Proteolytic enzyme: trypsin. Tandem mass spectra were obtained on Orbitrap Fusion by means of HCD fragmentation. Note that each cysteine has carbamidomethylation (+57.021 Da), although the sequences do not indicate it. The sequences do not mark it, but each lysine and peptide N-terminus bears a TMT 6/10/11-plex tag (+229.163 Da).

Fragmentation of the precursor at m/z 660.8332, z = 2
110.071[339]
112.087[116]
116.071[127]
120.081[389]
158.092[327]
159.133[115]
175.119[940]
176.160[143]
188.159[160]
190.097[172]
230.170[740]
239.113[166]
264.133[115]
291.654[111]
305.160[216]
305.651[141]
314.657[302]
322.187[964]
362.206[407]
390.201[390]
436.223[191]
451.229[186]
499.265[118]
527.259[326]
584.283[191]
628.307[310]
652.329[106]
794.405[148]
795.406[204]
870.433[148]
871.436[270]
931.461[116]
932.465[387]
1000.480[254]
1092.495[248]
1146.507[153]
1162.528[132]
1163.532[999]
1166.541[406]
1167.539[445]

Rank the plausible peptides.
CHTIEEFR 99%

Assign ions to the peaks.
y1 175.119, y2 322.187, y3 451.229, y6 794.405, y7 931.461, b1 390.201, b2 527.259, b3 628.307, b5 870.433, y1-NH3 158.092, y2-NH3 305.160, a1 362.206, a2 499.265, internal HT 239.113, imm H 110.071, imm R-NH3 112.087, imm F 120.081, tag ion 230.170

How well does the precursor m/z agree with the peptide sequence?
Theoretical m/z = 660.8320, thus error = +1.8 ppm.

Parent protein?
Tropomodulin, isoform N (tmod, A0A0B4K6N4), residues 369 to 376 (other genes whose proteins hold it: 2).

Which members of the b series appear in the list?
b1, b2, b3 and b5.

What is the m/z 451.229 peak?
The ion y3 gives the peak at m/z 451.229; it corresponds to the last 3 residues (EFR), charge 1+.